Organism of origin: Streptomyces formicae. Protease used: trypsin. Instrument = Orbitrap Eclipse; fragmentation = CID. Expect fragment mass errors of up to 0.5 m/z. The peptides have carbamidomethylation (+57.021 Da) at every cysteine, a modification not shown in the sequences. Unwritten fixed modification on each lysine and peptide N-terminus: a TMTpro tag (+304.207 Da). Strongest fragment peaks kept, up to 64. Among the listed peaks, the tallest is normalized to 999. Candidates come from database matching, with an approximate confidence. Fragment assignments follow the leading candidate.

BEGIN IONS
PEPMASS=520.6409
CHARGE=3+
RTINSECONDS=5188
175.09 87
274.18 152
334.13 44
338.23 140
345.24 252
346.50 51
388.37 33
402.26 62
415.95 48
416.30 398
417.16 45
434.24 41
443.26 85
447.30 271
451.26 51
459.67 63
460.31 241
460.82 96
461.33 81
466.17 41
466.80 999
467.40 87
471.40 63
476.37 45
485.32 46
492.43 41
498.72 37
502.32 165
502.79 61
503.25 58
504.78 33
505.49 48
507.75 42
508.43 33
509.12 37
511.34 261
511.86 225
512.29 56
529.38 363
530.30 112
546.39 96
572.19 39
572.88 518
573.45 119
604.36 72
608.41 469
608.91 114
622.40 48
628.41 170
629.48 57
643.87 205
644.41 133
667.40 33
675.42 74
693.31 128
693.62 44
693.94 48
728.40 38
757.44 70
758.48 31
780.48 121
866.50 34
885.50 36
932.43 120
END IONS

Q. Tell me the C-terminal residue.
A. Arginine [R].

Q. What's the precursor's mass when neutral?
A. 1558.901 Da, i.e. (m/z − 1.00728) × 3.

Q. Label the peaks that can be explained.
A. 175.09 y1+ | 274.18 y2+ | 338.23 b4++ | 345.24 y3+ | 416.30 y4+ | 417.16 y4+ M+1 | 443.26 y8++ | 466.80 b6++ | 511.34 y5-H2O+ | 529.38 y5+ | 530.30 y5+ M+1 | 546.39 b3+ | 572.88 b8++ | 608.41 b9++ | 628.41 y6+ | 629.48 y6+ M+1 | 643.87 b10++ | 675.42 b4+ | 693.31 b11++ | 757.44 y7+ | 758.48 y7+ M+1 | 885.50 y8+ | 932.43 b6+

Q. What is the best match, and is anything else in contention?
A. GALEQEVLAAVR
How sure: near certain
Alternatives: n/a

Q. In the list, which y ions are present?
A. y1, y2, y3, y4, y5, y6, y7 and y8.

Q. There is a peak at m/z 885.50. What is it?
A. That peak, m/z 885.50, is y8+: the last 8 residues (QEVLAAVR), charge 1+.

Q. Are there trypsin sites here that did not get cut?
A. No site was missed.

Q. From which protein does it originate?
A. Bifunctional glutamine synthetase adenylyltransferase/adenylyl-removing enzyme (glnE, A0A291Q631), residues 638 to 649.